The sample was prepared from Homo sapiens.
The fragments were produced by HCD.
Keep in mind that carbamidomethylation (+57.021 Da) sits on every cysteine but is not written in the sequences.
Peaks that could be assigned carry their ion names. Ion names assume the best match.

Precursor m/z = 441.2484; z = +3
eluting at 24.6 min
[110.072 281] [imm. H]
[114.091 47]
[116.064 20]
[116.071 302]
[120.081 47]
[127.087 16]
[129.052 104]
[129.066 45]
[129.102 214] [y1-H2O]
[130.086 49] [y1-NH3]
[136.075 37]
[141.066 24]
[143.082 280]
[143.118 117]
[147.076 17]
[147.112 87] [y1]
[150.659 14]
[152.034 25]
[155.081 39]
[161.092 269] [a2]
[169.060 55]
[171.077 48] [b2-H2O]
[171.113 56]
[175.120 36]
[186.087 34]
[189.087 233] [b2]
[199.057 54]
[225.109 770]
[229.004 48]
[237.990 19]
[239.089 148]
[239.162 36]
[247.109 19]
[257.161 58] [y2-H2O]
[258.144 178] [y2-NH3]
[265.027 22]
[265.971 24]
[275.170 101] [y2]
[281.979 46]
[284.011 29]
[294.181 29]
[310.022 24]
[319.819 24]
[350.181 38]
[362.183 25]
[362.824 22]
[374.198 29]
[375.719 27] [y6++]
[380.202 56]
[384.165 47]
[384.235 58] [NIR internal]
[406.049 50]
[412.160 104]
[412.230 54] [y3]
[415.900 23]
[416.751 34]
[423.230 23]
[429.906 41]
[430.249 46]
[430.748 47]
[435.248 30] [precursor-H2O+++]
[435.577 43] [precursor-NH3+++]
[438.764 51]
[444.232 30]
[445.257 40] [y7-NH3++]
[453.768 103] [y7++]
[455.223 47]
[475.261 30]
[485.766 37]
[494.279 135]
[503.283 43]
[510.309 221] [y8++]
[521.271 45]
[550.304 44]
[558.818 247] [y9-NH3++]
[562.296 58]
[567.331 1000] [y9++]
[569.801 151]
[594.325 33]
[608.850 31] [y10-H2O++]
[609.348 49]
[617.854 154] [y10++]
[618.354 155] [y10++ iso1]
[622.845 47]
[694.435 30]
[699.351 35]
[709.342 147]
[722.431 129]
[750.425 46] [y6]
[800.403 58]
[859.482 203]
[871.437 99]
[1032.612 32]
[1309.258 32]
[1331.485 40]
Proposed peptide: STNIRPQLHQK
Assignment confidence: 99%
Elemental formula: C56H96N20O17; Calculated monoisotopic mass: 1320.7262 Da; Precursor mass error: -2.2 ppm; Intensity explained: 44%; Source protein: Putative RNA polymerase II subunit B1 CTD phosphatase RPAP2 (RPAP2, Q8IXW5); Position in protein: 235-245; Measured neutral mass: 1320.723 Da
Another precursor seems to contribute: GQPGLATHSSVNR, charge 3, m/z 441.90; its peaks: y1 175.12, b2 186.09, y4 475.26, y5 562.30, y6 699.35, y7 800.40, y8 871.44